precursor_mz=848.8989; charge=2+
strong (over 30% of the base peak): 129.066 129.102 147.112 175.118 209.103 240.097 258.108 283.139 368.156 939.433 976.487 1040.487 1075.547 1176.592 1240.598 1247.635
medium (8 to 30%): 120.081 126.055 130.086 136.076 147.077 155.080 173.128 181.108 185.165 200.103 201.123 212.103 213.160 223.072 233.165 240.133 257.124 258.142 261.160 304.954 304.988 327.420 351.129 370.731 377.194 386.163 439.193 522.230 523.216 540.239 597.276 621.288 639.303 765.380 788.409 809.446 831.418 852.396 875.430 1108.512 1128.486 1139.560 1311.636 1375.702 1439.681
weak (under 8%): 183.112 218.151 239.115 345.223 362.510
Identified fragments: 175.118 [y1]; 377.194 [y3]; 765.380 [y6]; 852.396 [y7]; 939.433 [y8]; 1040.487 [y9]; 1139.560 [y10]; 1240.598 [y11]; 1311.636 [y12]; 1439.681 [y13]; 258.108 [b2]; 386.163 [b3]; 788.409 [y7-CH4SO]; 976.487 [y9-CH4SO]; 1075.547 [y10-CH4SO]; 1247.635 [y12-CH4SO]; 1375.702 [y13-CH4SO]; 240.097 [b2-H2O]; 368.156 [b3-H2O]; 439.193 [b4-H2O]; 540.239 [b5-H2O]; 639.303 [b6-H2O]
Interpretation: EQQATVTSSIM(+15.99)QAMR
ID confidence: confident, 98%
Calculated mass: 1695.7920 Da
Mass error: -5.2 ppm
Bond coverage: 10 of 14
Source protein: Enhancer of mRNA-decapping protein 4 (Edc4, Q3UJB9)
Measured neutral mass: 1695.783 Da

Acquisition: Species sampled: Mus musculus. Sample details: material: male germ cells; fraction: fraction 3. Digestion enzyme: trypsin. Spectra were acquired by HCD fragmentation; the instrument was Q Exactive HF.